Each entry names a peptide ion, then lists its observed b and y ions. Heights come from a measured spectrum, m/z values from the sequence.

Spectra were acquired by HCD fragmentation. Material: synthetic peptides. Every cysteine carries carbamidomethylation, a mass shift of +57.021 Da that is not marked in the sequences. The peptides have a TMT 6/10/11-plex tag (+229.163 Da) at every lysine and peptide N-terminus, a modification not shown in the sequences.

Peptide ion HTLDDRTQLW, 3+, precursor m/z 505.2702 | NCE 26
184.12|100 (b1++), 205.10|2500 (y1+), 234.64|300 (b2++), 291.18|200 (b3++), 318.18|600 (y2+), 348.70|300 (b4++)
367.23|700 (b1+), 406.21|100 (b5++), 468.28|800 (b2+), 484.26|300 (b6++), 534.79|400 (b7++), 598.81|8999 (b8++)
655.36|10000 (b9++), 696.39|700 (b4+), 703.39|100 (y5+), 811.41|200 (b5+), 818.42|500 (y6+), 933.44|2000 (y7+)
1046.53|200 (y8+)

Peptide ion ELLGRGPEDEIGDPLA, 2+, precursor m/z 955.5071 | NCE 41
203.14|1200 (y2+), 300.19|2000 (y3+), 359.21|4700 (b1+), 472.30|3201 (b2+), 541.31|1200 (b8++), 585.38|2700 (b3+)
598.83|10000 (b9++), 642.40|1100 (b4+), 663.35|3401 (b10++), 719.89|700 (b11++), 748.40|1400 (b12++), 776.40|100 (y15++)
798.50|700 (b5+), 805.91|7002 (b13++), 854.44|200 (b14++), 855.52|200 (b6+), 1081.62|300 (b8+), 1196.65|1801 (b9+)
1325.69|500 (b10+), 1438.72|200 (y14+), 1495.80|200 (b12+), 1610.82|400 (b13+)

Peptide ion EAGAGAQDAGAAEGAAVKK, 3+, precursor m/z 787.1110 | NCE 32
359.21|3401 (b1+), 367.27|900 (y2++), 376.28|3501 (y1+), 416.80|1300 (y3++), 430.25|2600 (b2+), 452.32|2100 (y4++)
487.27|1300 (b3+), 487.84|1400 (y5++), 516.35|7798 (y6++), 558.31|2700 (b4+), 580.87|2300 (y7++), 615.33|1700 (b5+)
616.39|2500 (y8++), 651.91|1500 (y9++), 680.42|1801 (y10++), 686.37|2700 (b6+), 715.94|10000 (y11++), 733.53|2800 (y2+)
773.45|1899 (y12++), 814.43|1700 (b7+), 832.60|2000 (y3+), 837.48|1300 (y13++), 873.00|500 (y14++), 901.51|1700 (y15++)
903.64|1801 (y4+), 929.45|4099 (b8+), 937.03|700 (y16++), 965.54|1500 (y17++), 974.68|700 (y5+), 992.53|1600 (b18++)
1000.49|1000 (b9+), 1001.06|2300 (y18++), 1031.70|2100 (y6+), 1057.51|800 (b10+), 1128.55|1100 (b11+), 1160.74|1200 (y7+)
1199.59|400 (b12+), 1231.78|800 (y8+), 1302.81|200 (y9+), 1328.63|700 (b13+), 1359.84|300 (y10+)

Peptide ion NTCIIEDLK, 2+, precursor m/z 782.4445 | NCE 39
344.21|5298 (b1+), 376.28|5400 (y1+), 445.26|2400 (b2+), 489.36|10000 (y2+), 604.39|2100 (y3+), 605.29|4900 (b3+)
718.38|3301 (b4+), 733.43|1899 (y4+), 831.46|1600 (b5+), 846.51|1600 (y5+), 959.60|500 (y6+), 960.50|900 (b6+)
1075.53|2600 (b7+), 1119.63|400 (y7+), 1188.61|300 (b8+), 1220.68|300 (y8+)

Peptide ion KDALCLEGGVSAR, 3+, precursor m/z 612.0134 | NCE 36
175.12|2800 (y1+), 246.16|300 (y2+), 294.22|500 (b1++), 333.19|500 (y3+), 351.73|10000 (b2++), 387.25|3301 (b3++)
432.26|100 (y4+), 443.79|2400 (b4++), 523.81|5098 (b5++), 546.30|4099 (y6+), 580.35|2100 (b6++), 587.43|100 (b1+)
644.87|2900 (b7++), 673.38|1400 (b8++), 675.34|3101 (y7+), 701.89|3999 (b9++), 751.43|1100 (b10++), 773.49|500 (b3+)
788.43|2200 (y8+), 794.94|800 (b11++), 830.46|1000 (b12++), 886.58|500 (b4+), 948.46|2900 (y9+), 1046.61|200 (b5+)
1061.54|1000 (y10+), 1132.58|3201 (y11+), 1159.69|100 (b6+), 1247.60|900 (y12+), 1288.73|100 (b7+), 1402.78|200 (b9+)